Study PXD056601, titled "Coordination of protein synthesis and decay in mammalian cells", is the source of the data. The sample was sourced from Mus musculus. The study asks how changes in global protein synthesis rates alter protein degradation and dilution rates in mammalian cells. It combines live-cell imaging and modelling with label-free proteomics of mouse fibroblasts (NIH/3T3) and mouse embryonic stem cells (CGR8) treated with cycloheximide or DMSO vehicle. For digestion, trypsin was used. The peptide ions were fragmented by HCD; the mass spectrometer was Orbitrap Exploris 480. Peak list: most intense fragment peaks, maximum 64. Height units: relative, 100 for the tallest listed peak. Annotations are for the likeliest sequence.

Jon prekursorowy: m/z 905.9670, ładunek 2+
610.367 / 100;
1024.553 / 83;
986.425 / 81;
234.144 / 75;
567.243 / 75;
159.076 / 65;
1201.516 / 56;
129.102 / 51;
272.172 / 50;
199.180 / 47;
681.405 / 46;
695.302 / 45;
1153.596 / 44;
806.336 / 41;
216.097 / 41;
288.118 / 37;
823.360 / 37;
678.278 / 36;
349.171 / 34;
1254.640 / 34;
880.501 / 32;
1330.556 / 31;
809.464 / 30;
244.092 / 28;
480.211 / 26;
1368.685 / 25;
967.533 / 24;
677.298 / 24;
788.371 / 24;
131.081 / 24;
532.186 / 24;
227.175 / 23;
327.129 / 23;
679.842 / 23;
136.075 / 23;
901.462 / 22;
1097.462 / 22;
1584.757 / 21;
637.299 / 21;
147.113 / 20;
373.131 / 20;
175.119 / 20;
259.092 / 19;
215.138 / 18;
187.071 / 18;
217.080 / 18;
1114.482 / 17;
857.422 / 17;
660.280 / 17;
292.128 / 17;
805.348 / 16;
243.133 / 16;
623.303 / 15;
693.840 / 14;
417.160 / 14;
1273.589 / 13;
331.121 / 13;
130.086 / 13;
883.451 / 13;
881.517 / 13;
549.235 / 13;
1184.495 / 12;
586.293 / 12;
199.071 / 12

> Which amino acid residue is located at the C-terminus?
Arginine, symbol R.

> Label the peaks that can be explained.
- y1, 175.12
- y2, 272.17
- y5, 610.37
- y6, 681.41
- y7, 809.46
- y8, 880.50
- y9, 967.53
- y10, 1024.55
- y11, 1153.60
- y12, 1254.64
- y13, 1368.69
- y15, 1584.76
- b2, 227.18
- a2, 199.18
- internal GSA, 216.10

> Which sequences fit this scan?
LISENTEGSAQAPQLPR (prob. 99%)
Probable second peptide in the scan: TGEEDKKINEELESQYQQSMDSK [z=3] - y1 147.11, b2 159.08, y2 234.14, b3 288.12, y3 349.17, b4 417.16, y4 480.21, b5 532.19, y5 567.24, b6 660.28, y6 695.30, y7 823.36, b8 901.46, y8 986.43, y9 1114.48, y10 1201.52, b11 1273.59, y11 1330.56